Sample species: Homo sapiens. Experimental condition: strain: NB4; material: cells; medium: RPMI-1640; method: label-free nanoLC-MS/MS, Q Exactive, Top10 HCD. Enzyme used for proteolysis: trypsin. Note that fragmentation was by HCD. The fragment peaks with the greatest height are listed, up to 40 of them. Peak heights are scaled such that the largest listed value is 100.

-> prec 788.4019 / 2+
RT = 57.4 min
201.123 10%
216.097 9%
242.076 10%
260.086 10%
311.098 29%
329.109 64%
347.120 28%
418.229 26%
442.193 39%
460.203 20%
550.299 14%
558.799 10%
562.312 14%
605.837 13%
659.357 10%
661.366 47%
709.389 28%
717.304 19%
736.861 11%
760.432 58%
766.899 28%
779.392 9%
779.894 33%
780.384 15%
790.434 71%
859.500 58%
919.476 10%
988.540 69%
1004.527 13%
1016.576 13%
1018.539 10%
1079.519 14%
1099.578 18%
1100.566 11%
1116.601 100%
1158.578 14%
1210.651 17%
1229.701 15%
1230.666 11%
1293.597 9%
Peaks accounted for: 418.229 (y(4)), 661.366 (y(6)), 760.432 (y(7)), 859.500 (y(8)), 988.540 (y(9)), 1116.601 (y(10)), 558.799 (y(10)^2+), 1229.701 (y(11)), 709.389 (y(13)^2+), 260.086 (b(2)), 347.120 (b(3)), 460.203 (b(4)), 717.304 (b(6)), 1158.578 (b(10)), 1099.578 (y(10)-NH3), 550.299 (y(10)-NH3^2+), 242.076 (b(2)-H2O), 329.109 (b(3)-H2O), 442.193 (b(4)-H2O), 779.392 (parent-H2O^2+), 779.894 (parent-NH3^2+), 201.123 (internal-SI)
Plausible peptides:
* [Carbamyl]-DTSIQEVVSRPSSK, secure
Mods: carbamylation on the N-terminus; Formula: C64H110N20O26; Monoisotopic mass: 1574.7900 Da; Precursor error: -0.5 ppm; Intensity explained: 69%; Source protein: MAP7 domain-containing protein 3 (MAP7D3, Q8IWC1); Location: 820-833; Taxon: Homo sapiens; Order not shown by the fragments: S9-R10, P11-K14